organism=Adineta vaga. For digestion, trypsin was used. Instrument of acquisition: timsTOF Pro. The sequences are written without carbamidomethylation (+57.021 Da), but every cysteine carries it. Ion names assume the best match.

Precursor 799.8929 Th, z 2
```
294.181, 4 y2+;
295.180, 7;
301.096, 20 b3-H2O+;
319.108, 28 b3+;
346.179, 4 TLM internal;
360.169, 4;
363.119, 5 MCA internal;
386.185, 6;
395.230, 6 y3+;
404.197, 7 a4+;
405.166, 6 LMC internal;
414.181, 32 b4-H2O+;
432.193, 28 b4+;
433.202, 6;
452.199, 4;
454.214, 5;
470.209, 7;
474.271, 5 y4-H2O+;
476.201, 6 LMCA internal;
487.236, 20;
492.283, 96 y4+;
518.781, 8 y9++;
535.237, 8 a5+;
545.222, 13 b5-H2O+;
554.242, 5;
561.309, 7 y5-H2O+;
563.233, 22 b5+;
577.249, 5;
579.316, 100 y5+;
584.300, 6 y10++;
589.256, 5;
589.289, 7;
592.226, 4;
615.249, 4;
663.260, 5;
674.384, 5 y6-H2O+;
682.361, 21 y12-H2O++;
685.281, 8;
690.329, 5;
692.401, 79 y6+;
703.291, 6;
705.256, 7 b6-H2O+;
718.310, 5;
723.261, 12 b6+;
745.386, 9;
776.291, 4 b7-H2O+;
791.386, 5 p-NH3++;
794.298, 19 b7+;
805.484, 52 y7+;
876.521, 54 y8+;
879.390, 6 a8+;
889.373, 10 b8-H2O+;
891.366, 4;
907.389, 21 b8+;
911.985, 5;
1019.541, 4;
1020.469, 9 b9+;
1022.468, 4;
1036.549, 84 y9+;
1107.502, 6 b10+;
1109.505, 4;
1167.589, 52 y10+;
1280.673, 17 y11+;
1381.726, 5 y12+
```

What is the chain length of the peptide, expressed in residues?
14 residues.

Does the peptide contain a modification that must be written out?
None to report.

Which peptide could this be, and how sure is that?
GCTLMCAILSPTFK
Conf.: 99%
Also possible: none

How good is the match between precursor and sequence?
From the calculated m/z, 799.8906, an error of +2.9 ppm follows.

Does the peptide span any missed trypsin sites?
There are none.